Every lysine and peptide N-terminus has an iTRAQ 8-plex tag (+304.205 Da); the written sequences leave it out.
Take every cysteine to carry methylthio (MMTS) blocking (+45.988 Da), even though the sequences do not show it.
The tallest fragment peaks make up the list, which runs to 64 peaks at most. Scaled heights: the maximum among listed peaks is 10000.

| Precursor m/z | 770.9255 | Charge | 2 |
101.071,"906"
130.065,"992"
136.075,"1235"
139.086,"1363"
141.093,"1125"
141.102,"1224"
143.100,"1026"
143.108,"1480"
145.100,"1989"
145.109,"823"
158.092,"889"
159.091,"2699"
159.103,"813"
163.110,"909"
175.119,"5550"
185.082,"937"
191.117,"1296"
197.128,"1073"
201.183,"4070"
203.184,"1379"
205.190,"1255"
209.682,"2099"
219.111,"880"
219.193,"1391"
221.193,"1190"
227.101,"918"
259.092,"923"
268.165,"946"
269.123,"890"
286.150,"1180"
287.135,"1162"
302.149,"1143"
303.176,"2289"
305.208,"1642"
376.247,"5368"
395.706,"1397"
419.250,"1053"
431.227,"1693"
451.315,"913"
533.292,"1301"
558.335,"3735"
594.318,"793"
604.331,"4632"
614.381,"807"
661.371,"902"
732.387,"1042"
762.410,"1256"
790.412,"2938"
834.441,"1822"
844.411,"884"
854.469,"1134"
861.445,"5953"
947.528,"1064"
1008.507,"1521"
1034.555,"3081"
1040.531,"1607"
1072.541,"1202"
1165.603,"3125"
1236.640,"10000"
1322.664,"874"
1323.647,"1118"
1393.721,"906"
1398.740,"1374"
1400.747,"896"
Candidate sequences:
1) AMSLFEGVVQR (very strong, 99%)
Formula: C61[13C]7H113N18[15N]O19S
Monoisotopic mass: 1539.8386 Da
Mass error: -1.4 ppm
Intensity explained: 31%
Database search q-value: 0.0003
Measured neutral mass: 1539.836 Da
Matched peaks: 101.071 (imm Q), 158.092 (y_1-17), 175.119 (y_1), 286.150 (y_2-17), 303.176 (y_2), 305.208 (whole tag), 376.247 (b_1), 558.335 (y_5), 594.318 (b_3), 762.410 (parent-17(2+)), 834.441 (y_7), 854.469 (b_5), 947.528 (y_8), 1034.555 (y_9), 1040.531 (b_7), 1165.603 (y_10)

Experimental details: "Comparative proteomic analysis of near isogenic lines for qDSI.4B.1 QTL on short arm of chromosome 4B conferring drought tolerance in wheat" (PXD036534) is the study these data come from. The sample under study is from Triticum aestivum. Flag leaf protein extracted in SDS buffer, chloroform/methanol precipitated, trypsin digested, reduced/alkylated (TCEP/MMTS), iTRAQ 8-plex labelled and pooled; high-pH C18 fractionation into 12 fractions; nanoLC C18 on Q Exactive HF, data-dependent MS/MS. Experimental condition: strain: near-isogenic line pair qDSI.4B.1-8; material: flag leaf; time: 7 days after anthesis; fraction: 8. The protein sample was treated with trypsin for digestion. The experiment used Q Exactive HF as its mass spectrometer.